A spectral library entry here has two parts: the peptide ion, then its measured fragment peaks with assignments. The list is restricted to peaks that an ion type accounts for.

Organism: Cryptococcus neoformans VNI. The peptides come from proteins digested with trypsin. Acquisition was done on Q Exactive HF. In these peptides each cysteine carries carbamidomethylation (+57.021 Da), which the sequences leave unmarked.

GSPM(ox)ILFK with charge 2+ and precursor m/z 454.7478
```text
60.045 : 79 "immonium S"
70.066 : 292 "immonium P"
84.081 : 174 "immonium K-NH3"
86.097 : 999 "immonium L/I"
104.053 : 455 "immonium M"
117.066 : 294 "a(2)"
120.081 : 218 "immonium F"
129.102 : 529 "y(1)-H2O"
130.086 : 168 "y(1)-NH3"
145.060 : 371 "b(2)"
147.112 : 447 "y(1)"
214.118 : 137 "a(3)"
294.180 : 123 "y(2)"
350.722 : 98 "y(6)-CH4SO++"
358.178 : 49 "internal PM(ox)I"
382.721 : 757 "y(6)++"
407.265 : 39 "y(3)"
445.742 : 283 "precursor-H2O++"
471.261 : 47 "internal PM(ox)IL"
520.348 : 64 "y(4)"
597.304 : 26 "b(6)-H2O"
667.382 : 42 "y(5)"
700.435 : 58 "y(6)-CH4SO"
764.435 : 146 "y(6)"
```
Match confidence: 99%

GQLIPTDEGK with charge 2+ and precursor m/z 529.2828
```text
70.066 : 223 "immonium P"
74.061 : 49 "immonium T"
84.045 : 81 "immonium E-H2O"
84.081 : 115 "immonium K-NH3"
86.097 : 999 "immonium L/I"
88.040 : 27 "immonium D"
101.071 : 66 "immonium Q"
102.055 : 64 "immonium E"
129.103 : 253 "y(1)-H2O"
130.087 : 78 "y(1)-NH3"
147.113 : 179 "y(1)"
158.093 : 33 "a(2)"
169.061 : 161 "b(2)-NH3"
186.088 : 797 "b(2)"
187.108 : 76 "y(2)-NH3"
199.181 : 85 "internal LI-CO"
204.134 : 21 "y(2)"
217.082 : 30 "internal TD"
227.176 : 33 "internal LI"
271.176 : 28 "a(3)"
282.147 : 40 "b(3)-NH3"
299.171 : 768 "b(3)"
323.656 : 22 "y(6)++"
333.176 : 32 "y(3)"
384.261 : 85 "a(4)"
395.230 : 35 "b(4)-NH3"
412.256 : 129 "b(4)"
443.178 : 28 "internal PTDE"
628.291 : 26 "y(6)-H2O"
646.305 : 768 "y(6)"
759.388 : 102 "y(7)"
872.470 : 38 "y(8)"
```
Match confidence: 90%

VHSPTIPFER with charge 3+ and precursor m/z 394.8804
```text
70.066 : 386 "immonium P"
72.081 : 91 "immonium V"
74.061 : 41 "immonium T"
84.045 : 16 "immonium E-H2O"
86.097 : 999 "immonium L/I"
102.055 : 11 "immonium E"
110.072 : 40 "immonium H"
120.081 : 71 "immonium F"
175.119 : 103 "y(1)"
183.149 : 31 "internal IP-CO"
187.144 : 22 "internal TI-CO"
211.144 : 21 "internal IP"
215.139 : 18 "internal TI"
217.133 : 31 "internal PF-CO"
225.098 : 12 "internal HS"
237.134 : 129 "b(2)"
245.128 : 15 "internal PF"
268.129 : 14 "internal SPT-H2O"
274.645 : 205 "y(4)++"
286.139 : 16 "internal SPT"
304.161 : 35 "y(2)"
306.156 : 27 "b(3)-H2O"
324.166 : 95 "b(3)"
374.172 : 13 "internal PFE"
451.229 : 148 "y(3)"
504.255 : 149 "b(5)-H2O"
522.266 : 157 "b(5)"
531.257 : 14 "y(4)-NH3"
548.282 : 426 "y(4)"
607.356 : 13 "a(6)"
617.341 : 46 "b(6)-H2O"
635.349 : 26 "b(6)"
```
Match confidence: 99%